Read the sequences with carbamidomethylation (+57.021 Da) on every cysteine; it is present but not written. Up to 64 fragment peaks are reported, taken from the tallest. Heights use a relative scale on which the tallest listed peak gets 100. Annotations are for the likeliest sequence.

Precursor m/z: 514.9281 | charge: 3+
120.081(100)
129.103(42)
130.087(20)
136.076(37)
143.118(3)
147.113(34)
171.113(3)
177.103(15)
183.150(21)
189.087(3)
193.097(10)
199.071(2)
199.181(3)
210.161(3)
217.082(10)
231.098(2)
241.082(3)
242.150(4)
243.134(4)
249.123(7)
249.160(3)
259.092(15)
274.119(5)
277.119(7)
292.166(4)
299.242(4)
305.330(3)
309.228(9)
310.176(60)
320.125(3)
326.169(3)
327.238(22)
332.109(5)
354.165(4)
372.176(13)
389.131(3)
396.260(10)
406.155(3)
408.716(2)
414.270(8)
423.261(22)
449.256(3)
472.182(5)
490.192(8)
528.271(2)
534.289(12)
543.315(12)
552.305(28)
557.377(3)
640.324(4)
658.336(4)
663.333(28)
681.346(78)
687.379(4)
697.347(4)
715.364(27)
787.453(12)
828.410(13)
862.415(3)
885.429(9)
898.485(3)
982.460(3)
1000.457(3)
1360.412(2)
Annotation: [(147.113, "y1"), (310.176, "y2"), (423.261, "y3"), (552.305, "y4"), (681.346, "y5"), (828.410, "y6"), (885.429, "y7"), (1000.457, "y8"), (327.238, "b3"), (414.270, "b4"), (543.315, "b5"), (658.336, "b6"), (715.364, "b7"), (862.415, "b8"), (129.103, "y1-18"), (130.087, "y1-17"), (292.166, "y2-18"), (534.289, "y4-18"), (663.333, "y5-18"), (982.460, "y8-18"), (210.161, "b2-18"), (309.228, "b3-18"), (396.260, "b4-18"), (640.324, "b6-18"), (697.347, "b7-18"), (299.242, "a3"), (189.087, "internal SE-28"), (199.071, "internal SE-18"), (217.082, "internal SE"), (231.098, "internal EE-28"), (241.082, "internal EE-18"), (243.134, "internal EL"), (249.123, "internal FE-28"), (259.092, "internal EE"), (277.119, "internal FE"), (320.125, "internal DGF"), (332.109, "internal SED"), (354.165, "internal EEL-18"), (372.176, "internal EEL"), (389.131, "internal SEDG"), (120.081, "imm F"), (136.076, "imm Y")]
Proposed sequence: KVVSEDGFEELYK
Est. probability: 0.99
Could also be: none
Mods: none; Elemental formula: C70H107N15O24; Error: +0.7 ppm; Intensity explained: 85%; Bonds covered: 10 of 12; Precursor neutral mass: 1541.762 Da; Order not fixed by the main ion series: K1-V3

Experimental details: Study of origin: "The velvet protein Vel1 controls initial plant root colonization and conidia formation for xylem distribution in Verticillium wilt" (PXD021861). organism=Verticillium dahliae JR2. The sample: strain: JR2; material: mycelium; medium: potato dextrose medium; time: 72 h growth; extract: GFP-Trap affinity pull-down. Digested with trypsin. MS/MS acquired on Q Exactive HF. Fragments with a clear isotope pattern were recalculated as singly charged ions.